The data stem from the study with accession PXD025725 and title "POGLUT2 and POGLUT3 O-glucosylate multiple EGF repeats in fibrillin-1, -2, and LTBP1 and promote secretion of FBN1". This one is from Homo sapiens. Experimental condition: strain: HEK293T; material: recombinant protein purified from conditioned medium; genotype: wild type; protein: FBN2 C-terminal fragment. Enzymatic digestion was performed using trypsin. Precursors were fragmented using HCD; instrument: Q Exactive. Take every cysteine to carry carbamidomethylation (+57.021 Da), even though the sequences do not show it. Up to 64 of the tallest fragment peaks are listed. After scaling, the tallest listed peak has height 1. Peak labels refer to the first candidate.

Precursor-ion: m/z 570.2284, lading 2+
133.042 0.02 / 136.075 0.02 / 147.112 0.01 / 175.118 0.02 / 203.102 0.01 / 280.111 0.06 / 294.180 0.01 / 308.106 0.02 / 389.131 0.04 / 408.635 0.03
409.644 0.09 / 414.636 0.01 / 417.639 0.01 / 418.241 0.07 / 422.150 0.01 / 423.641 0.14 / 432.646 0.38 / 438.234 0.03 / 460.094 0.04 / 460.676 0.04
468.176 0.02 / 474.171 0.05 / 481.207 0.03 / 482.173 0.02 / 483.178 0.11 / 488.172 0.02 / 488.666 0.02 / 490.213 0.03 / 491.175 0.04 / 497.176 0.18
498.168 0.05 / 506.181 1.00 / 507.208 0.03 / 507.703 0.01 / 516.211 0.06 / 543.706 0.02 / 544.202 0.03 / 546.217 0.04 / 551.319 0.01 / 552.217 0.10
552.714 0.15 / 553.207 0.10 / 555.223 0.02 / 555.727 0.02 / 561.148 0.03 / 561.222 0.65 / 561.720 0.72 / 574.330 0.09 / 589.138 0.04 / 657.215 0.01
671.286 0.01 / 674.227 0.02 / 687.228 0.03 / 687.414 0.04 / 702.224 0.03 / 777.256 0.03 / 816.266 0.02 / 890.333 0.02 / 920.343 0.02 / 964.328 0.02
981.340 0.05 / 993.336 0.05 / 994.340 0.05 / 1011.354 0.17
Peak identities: 133.042 is a1+; 147.112 is y1+; 280.111 is a2+; 294.180 is y2+; 308.106 is b2+; 422.150 is b3+; 438.234 is y4+; 481.207 is y8-H2O++; 490.213 is y8++; 551.319 is y5+; 561.222 is precursor-H2O++; 561.720 is precursor-NH3++; 589.138 is b4+; 674.227 is a5+; 702.224 is b5+; 993.336 is b8+; 994.340 is b8+ iso1
Matches:
#1 CFNEIGSFK, carrying a calcium ion in place of two protons (+37.947 Da) at an undetermined site | likely, 65%
Measured neutral mass: 1138.442 Da